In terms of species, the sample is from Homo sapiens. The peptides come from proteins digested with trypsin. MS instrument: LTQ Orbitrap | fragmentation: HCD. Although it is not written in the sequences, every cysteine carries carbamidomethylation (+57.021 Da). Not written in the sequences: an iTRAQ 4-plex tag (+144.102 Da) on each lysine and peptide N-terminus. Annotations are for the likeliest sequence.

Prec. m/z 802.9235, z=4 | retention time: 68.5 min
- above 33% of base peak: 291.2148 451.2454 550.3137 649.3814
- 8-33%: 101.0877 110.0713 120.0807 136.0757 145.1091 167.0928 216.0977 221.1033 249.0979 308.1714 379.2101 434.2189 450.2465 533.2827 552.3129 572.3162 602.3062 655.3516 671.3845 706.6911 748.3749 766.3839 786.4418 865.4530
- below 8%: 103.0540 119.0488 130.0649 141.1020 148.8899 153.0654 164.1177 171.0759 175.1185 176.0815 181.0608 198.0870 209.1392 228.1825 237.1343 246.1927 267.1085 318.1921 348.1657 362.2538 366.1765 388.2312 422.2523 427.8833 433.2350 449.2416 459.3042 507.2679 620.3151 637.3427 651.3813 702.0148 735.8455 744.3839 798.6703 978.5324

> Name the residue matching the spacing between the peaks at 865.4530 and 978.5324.
The match is leucine or isoleucine (L/I): gap 113.0794, residue mass 113.0841.

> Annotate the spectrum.
110.0713 -> imm H, 136.0757 -> imm Y, 145.1091 -> intact tag, 198.0870 -> int(SQ-H2O), 209.1392 -> int(HV-CO), 216.0977 -> int(SQ), 237.1343 -> int(HV), 249.0979 -> int(EH-H2O), 267.1085 -> int(EH), 291.2148 -> y1+, 308.1714 -> b1+, 348.1657 -> int(EHV-H2O), 366.1765 -> int(EHV), 379.2101 -> b2+, 388.2312 -> int(KD), 422.2523 -> a3+, 433.2350 -> y2-H2O+, 434.2189 -> y2-NH3+, 449.2416 -> y6-H2O++, 450.2465 -> b3+, 451.2454 -> y2+, 533.2827 -> b4-H2O+, 550.3137 -> y3+, 572.3162 -> int(PSKD), 620.3151 -> b5-H2O+, 649.3814 -> y4+, 671.3845 -> int(PSKDV), 706.6911 -> y16+++, 744.3839 -> y17+++, 748.3749 -> b6-H2O+, 766.3839 -> b6+, 786.4418 -> y5+, 798.6703 -> precursor-NH3++++, 865.4530 -> b7+, 978.5324 -> b8+

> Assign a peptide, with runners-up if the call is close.
YAATSQVLLPSKDVMQGTDEHVVCK
Confidence: 99%

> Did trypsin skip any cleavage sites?
1, C-terminal to K12.

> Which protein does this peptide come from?
Immunoglobulin heavy constant mu (IGHM, P01871), residues 65 to 89.

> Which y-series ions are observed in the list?
y1, y2, y3, y4, y5, y16 and y17.

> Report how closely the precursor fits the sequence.
Theory gives m/z 802.9231; the error is then +0.5 ppm.